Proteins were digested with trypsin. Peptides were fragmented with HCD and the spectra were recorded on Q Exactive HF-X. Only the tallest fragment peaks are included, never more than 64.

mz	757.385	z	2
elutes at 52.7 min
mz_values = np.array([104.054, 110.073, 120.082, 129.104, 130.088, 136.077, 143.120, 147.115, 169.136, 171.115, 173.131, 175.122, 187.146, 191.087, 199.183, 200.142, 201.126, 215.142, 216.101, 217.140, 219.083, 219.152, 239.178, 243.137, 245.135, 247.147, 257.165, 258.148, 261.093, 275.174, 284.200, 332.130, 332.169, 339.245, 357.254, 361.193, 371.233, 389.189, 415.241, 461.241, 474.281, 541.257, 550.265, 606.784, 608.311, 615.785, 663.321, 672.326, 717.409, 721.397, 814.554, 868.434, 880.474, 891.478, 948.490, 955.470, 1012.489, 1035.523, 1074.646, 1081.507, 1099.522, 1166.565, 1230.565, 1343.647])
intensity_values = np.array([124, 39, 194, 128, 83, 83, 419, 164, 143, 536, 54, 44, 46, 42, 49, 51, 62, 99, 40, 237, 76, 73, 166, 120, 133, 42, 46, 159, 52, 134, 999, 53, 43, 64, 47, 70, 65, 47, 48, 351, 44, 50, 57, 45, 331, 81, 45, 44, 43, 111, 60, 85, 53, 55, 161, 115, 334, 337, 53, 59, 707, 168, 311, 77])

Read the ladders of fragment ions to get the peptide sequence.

The precursor is at m/z 757.385, its charge is 2+, and its neutral mass is 1512.755 Da.

In the y series, reading runs from the C-terminus and begins at water plus a proton (19.018):
y1 147.115: +128.097 = K
y2 275.174: +128.059 = Q
y ion 461.241: +186.067 = a gap (could be W, or A + D, or E + G, in either order)
y ion 608.311: +147.070 = F
y ion 721.397: +113.086 = L/I
y ion 868.434: +147.037 = M(+15.99)
y ion 955.470: +87.036 = S
y ion 1012.489: +57.019 = G
y ion 1099.522: +87.033 = S
y ion 1230.565: +131.043 = M
y ion 1343.647: +113.082 = L/I
From the last y ion to the intact peptide (MH+): 170.12 = a gap (could be A + V, or G + L/I, in either order)

The b ladder begins at 1.007 (a proton) and is read from the N-terminus:
b2 171.115: +170.108 = a gap (could be A + V, or G + L/I, in either order)
b3 284.200: +113.085 = L/I
b4 415.241: +131.041 = M

Partial sequence: <170.108>LMSGSM(+15.99)LF<186.067>QK. Leu and Ile weigh the same, so both are written L.

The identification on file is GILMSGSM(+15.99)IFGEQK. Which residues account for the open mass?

- GI: calculated 170.106, observed 170.108
- GE: calculated 186.064, observed 186.067
Its calculated mass is 1512.732 Da, and the precursor gives 1512.755.

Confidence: 0.99
Peak identities:
b3	284.200
y10	1099.522
b2	171.115
a2	143.120
y4	461.241
y10-CH4SO	1035.523
y9	1012.489
y5	608.311
y11	1230.565
int LM-CO	217.140
imm(F)	120.082
y11-CH4SO	1166.565
y1	147.115
y9-CH4SO	948.490
y2-NH3	258.148
y2	275.174
int LM	245.135
y1-H2O	129.104
imm(M)	104.054
y8	955.470
y6	721.397
y7	868.434
y1-NH3	130.088
y11²⁺	615.785
y12	1343.647
int MS	219.083
y10-H2O	1081.507
y10²⁺	550.265
y10-H2O²⁺	541.257
b4	415.241
int LMSG	389.189
y2-H2O	257.165
y11-H2O²⁺	606.784
y12-H2O²⁺	663.321
y12²⁺	672.326
int LMS	332.169
int MS-CO	191.087